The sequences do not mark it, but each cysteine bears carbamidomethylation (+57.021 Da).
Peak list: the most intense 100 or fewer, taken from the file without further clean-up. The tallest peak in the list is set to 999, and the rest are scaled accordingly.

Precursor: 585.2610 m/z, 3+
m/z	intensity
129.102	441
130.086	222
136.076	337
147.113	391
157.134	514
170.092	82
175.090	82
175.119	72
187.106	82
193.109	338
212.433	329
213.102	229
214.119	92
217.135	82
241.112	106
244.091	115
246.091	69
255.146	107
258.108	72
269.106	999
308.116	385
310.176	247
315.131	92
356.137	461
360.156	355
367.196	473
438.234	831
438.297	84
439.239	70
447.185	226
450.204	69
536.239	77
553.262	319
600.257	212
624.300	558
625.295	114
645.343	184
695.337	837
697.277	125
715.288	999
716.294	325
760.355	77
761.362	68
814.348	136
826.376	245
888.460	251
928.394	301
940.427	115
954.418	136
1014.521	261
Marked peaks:
ion	m/z
b2	269.106
b6	715.288
y7	695.337
y4	438.234
y6	624.300
y3	367.196
b3	356.137
y1-H2O	129.102
y1	147.113
internal PFD	360.156
immonium Y	136.076
b6+i	716.294
y5	553.262
b8	928.394
y2	310.176
y8	826.376
internal SPFD	447.185
y1-NH3	130.086
b5	600.257
b7	814.348
b6-H2O	697.277
internal DAG	244.091
y9	940.427
a2	241.112
internal ADAG	315.131
internal VN	214.119
y5-NH3	536.239
internal AAD	258.108
y4+i	439.239
internal NM	246.091
Matches: {"HMSPFDVNMAADAGYK": "99%"}
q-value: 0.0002; Measured neutral mass: 1752.761 Da; Stretches of unproven order: H1-M2, P4-F5

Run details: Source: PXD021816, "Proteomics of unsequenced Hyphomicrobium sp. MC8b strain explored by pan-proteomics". Sample source (organism): Hyphomicrobium sp. MC8b. Sample conditions: strain: MC8b; material: cells; medium: mineral minimal medium; time: exponential phase; genome: PRJEB40967. Digestion enzyme: trypsin. Run on Q Exactive HF.